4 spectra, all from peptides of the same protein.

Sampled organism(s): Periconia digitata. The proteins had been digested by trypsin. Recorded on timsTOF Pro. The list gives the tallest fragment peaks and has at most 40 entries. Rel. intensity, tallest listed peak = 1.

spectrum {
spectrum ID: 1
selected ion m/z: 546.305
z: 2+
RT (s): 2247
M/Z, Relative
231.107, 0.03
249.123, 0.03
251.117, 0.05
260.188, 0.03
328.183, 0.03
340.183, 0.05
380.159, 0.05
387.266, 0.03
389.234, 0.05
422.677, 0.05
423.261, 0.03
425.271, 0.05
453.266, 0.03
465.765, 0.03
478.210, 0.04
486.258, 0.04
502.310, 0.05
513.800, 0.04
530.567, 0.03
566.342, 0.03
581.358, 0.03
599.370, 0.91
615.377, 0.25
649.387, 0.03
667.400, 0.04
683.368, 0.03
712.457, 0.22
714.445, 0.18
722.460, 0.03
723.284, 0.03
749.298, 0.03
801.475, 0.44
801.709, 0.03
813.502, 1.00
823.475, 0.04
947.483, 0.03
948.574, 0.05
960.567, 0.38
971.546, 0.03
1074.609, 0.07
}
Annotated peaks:
  389.234 y3+
  502.310 y4+
  599.370 y5+
  712.457 y6+
  813.502 y7+
  960.567 y8+
  380.159 b3+
  581.358 y5-H2O+
  251.117 a2+
  249.123 int FT
  340.183 int PLE
  425.271 int TLPL
  453.266 int LPLE
Top hit: MFTLPLELK [99%]

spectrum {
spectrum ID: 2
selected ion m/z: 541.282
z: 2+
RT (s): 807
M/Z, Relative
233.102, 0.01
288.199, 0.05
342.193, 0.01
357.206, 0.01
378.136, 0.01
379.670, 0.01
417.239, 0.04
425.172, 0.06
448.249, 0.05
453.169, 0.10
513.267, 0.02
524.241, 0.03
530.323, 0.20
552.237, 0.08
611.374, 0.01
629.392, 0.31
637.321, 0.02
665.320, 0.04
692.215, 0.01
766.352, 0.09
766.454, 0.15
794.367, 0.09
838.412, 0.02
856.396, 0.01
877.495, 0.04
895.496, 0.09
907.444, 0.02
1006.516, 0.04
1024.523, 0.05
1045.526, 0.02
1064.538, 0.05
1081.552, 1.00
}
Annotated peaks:
  288.199 y2+
  417.239 y3+
  530.323 y4+
  629.392 y5+
  766.454 y6+
  895.496 y7+
  448.249 y7++
  1024.523 y8+
  453.169 b4+
  552.237 b5+
  665.320 b6+
  794.367 b7+
  907.444 b8+
  611.374 y5-H2O+
  877.495 y7-H2O+
  1006.516 y8-H2O+
  425.172 a4+
  524.241 a5+
  637.321 a6+
  1081.552 p+
Top hit: GEEHVIEIR [99%]

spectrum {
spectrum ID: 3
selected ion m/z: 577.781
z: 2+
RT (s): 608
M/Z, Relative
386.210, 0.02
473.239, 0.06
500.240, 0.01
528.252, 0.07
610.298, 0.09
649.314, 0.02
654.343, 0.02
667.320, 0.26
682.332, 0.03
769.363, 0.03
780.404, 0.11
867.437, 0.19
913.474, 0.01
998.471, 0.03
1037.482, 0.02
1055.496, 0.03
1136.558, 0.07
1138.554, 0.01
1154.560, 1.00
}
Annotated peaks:
  386.210 y3+
  473.239 y4+
  610.298 y5+
  667.320 y6+
  780.404 y7+
  867.437 y8+
  998.471 y9+
  1055.496 y10+
  528.252 y10++
  682.332 b7+
  769.363 b8+
  649.314 y6-H2O+
  1037.482 y10-H2O+
  1154.560 p+
Top hit: VGMSIGHSPNR [99%]

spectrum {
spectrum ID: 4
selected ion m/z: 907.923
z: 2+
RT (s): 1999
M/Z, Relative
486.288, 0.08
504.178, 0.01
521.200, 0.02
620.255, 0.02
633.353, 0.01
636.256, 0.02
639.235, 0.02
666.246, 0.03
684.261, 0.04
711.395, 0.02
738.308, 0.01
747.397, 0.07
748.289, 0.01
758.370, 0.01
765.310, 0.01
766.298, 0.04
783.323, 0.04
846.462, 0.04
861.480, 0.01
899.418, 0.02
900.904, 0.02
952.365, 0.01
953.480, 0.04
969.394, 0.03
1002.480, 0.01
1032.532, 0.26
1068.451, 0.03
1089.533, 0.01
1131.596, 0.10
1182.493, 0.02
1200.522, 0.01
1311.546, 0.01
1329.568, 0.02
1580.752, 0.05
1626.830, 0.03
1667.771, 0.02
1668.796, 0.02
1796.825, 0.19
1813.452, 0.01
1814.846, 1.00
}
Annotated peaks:
  486.288 y4+
  633.353 y5+
  747.397 y6+
  846.462 y7+
  1032.532 y9+
  1131.596 y10+
  1580.752 y14+
  1667.771 y15+
  521.200 b5+
  684.261 b6+
  783.323 b7+
  969.394 b9+
  1068.451 b10+
  1182.493 b11+
  1329.568 b12+
  504.178 b5-NH3+
  666.246 b6-H2O+
  765.310 b7-H2O+
  766.298 b7-NH3+
  952.365 b9-NH3+
  1311.546 b12-H2O+
  899.418 p-NH3++
  1814.846 p+
Top hit: FSGNDYVGEVNFPLEK [99%]

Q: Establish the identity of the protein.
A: Phosphatidylserine decarboxylase proenzyme 2 (PSD2, A0A9W4XWJ3).

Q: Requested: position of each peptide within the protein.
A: FSGNDYVGEVNFPLEK (352-367), MFTLPLELK (479-487), GEEHVIEIR (661-669), VGMSIGHSPNR (1035-1045).

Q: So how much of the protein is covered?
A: The peptides cover 45 of the 1086 residues, i.e. 4%.